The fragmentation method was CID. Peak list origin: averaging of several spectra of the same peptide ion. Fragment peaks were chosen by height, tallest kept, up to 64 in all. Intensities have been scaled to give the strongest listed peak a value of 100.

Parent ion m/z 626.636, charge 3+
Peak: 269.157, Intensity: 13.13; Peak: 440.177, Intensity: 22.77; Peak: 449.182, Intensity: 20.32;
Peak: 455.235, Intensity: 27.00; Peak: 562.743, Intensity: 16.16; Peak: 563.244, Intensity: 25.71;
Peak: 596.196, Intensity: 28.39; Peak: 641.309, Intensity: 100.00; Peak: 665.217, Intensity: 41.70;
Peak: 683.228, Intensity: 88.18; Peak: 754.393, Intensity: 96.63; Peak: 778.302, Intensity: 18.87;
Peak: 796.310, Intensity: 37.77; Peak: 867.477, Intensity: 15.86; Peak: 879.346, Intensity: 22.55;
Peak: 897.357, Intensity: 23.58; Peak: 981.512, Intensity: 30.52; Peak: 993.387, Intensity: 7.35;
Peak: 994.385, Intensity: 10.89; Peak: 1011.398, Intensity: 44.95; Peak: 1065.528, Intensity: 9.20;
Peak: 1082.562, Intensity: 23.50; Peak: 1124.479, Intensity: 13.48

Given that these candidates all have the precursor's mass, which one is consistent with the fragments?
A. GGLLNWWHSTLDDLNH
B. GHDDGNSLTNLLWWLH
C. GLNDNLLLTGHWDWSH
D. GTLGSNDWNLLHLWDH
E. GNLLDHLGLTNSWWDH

Candidate B: GHDDGNSLTNLLWWLH.

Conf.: very strong, 98%
Peaks accounted for: 269.157 -> y(2); 440.177 -> b(9)-H2O(2+); 449.182 -> b(9)(2+); 455.235 -> y(3); 562.743 -> b(11)(2+); 596.196 -> b(6); 641.309 -> y(4); 665.217 -> b(7)-H2O; 683.228 -> b(7); 754.393 -> y(5); 778.302 -> b(8)-H2O; 796.310 -> b(8); 867.477 -> y(6); 879.346 -> b(9)-H2O; 897.357 -> b(9); 981.512 -> y(7); 993.387 -> b(10)-H2O; 1011.398 -> b(10); 1065.528 -> y(8)-NH3; 1082.562 -> y(8); 1124.479 -> b(11)